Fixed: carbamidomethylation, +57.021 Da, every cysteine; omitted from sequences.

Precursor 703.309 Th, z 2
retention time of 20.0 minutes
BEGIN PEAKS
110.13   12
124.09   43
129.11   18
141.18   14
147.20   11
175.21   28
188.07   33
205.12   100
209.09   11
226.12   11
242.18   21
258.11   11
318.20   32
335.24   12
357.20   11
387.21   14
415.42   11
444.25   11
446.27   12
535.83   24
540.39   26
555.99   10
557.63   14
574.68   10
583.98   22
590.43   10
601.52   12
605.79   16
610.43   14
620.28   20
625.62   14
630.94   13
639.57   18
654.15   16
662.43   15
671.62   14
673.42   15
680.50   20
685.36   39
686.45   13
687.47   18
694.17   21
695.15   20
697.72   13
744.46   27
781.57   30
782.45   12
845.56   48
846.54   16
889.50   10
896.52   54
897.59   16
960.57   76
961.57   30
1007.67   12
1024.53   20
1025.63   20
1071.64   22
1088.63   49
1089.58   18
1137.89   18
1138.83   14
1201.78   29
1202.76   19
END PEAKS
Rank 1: GM(ox)LQDTGM(ox)TYTR
Estimated confidence: almost certain
Backbone bonds with an ion: 8 of 11
Protein match: Uncharacterized protein (TGME49_320030, A0A125YRH1)
Location: 213-224
Order not fixed by the main ion series: G1-M2, T9-T11
Fragment annotation:
y1 +R: 175.21
y4 +TYT: 540.39
y5 +M(ox): 687.47
y6 +G: 744.46
y7 +T: 845.56
y8 +D: 960.57
y9 +Q: 1088.63
y10 +L: 1201.78
y10++: 601.52
b2 +GM(ox): 205.12
b3 +L: 318.20
b4 +Q: 446.27
b6 +DT: 662.43
y7 isotope: 846.54
y8 isotope: 961.57
y9 isotope: 1089.58
y10 isotope: 1202.76

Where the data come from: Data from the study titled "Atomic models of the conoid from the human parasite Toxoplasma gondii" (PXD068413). The biological material was derived from Toxoplasma gondii. Digested with trypsin. The instrument in this experiment was Orbitrap Eclipse. Fragments were measured at unit resolution, so match them within 0.5 m/z.